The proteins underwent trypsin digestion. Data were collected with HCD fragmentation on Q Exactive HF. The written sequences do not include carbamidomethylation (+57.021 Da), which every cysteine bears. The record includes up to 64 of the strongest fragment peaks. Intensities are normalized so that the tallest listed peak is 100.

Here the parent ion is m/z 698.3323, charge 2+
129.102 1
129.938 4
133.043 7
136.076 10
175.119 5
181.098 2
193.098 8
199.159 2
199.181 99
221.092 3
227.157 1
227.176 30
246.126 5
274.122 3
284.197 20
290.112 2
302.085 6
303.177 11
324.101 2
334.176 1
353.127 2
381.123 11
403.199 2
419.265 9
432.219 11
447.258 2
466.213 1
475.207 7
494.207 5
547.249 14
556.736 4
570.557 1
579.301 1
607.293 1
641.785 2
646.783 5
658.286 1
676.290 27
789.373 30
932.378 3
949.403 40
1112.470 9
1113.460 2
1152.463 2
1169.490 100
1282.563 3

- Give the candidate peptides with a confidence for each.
  LIGYCLEDEQR
P(correct): 99%

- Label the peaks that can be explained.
  133.043 [immonium C(cam)], 136.076 [immonium Y], 175.119 [y(1)], 193.098 [int. GY-28], 199.181 [a(2)], 221.092 [int. GY], 227.176 [b(2)], 246.126 [int. CL-28], 274.122 [int. CL], 284.197 [b(3)], 303.177 [y(2)], 324.101 [int. YC], 334.176 [int. IGY], 381.123 [int. GYC], 419.265 [a(4)], 432.219 [y(3)], 447.258 [b(4)], 475.207 [y(7)(2+)], 494.207 [int. IGYC], 547.249 [y(4)], 556.736 [y(8)(2+)], 607.293 [b(5)], 641.785 [y(10)(2+)], 658.286 [y(5)-18], 676.290 [y(5)], 789.373 [y(6)], 932.378 [y(7)-17], 949.403 [y(7)], 1112.470 [y(8)], 1152.463 [y(9)-17], 1169.490 [y(9)], 1282.563 [y(10)]

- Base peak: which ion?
  The signal at m/z 1169.490 corresponds to y(9), namely the last 9 residues (GYCLEDEQR), charge 1+.

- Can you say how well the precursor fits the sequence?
  The error is 0.0 ppm relative to the theoretical m/z of 698.3323.